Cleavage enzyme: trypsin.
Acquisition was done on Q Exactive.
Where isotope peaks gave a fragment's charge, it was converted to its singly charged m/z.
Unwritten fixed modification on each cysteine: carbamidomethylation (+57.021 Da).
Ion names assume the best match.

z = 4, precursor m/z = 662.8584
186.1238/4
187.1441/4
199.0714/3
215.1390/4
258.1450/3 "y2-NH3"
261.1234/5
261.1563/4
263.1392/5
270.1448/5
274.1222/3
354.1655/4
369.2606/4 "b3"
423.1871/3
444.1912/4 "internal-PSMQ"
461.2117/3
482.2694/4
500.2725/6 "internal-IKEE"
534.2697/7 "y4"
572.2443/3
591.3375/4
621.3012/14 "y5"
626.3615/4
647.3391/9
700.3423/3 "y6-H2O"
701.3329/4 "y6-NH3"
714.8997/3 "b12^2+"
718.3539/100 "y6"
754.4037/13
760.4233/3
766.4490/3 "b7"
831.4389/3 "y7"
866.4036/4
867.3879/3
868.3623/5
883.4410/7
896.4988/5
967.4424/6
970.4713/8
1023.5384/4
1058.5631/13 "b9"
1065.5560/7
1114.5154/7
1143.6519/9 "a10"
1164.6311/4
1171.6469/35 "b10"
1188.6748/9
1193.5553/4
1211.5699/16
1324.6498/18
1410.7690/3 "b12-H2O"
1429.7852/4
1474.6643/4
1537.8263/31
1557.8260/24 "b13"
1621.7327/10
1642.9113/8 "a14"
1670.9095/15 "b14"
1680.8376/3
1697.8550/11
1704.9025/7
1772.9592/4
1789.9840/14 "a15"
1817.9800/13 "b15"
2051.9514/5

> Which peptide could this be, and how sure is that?
VLRPQTAEYIKEEIFLPSMQQK
Confidence in the match: very high, 99%
Other contenders: none in contention

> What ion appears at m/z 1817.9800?
m/z 1817.9800 = b15; the first 15 residues (VLRPQTAEYIKEEIF), charge 1+.

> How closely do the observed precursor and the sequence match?
Compared with the calculated m/z (662.8584), the error amounts to +0.1 ppm.

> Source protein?
Guanine nucleotide exchange factor MSS4 (NEMVEDRAFT_v1g215219, A7SP34), residues 42 to 63.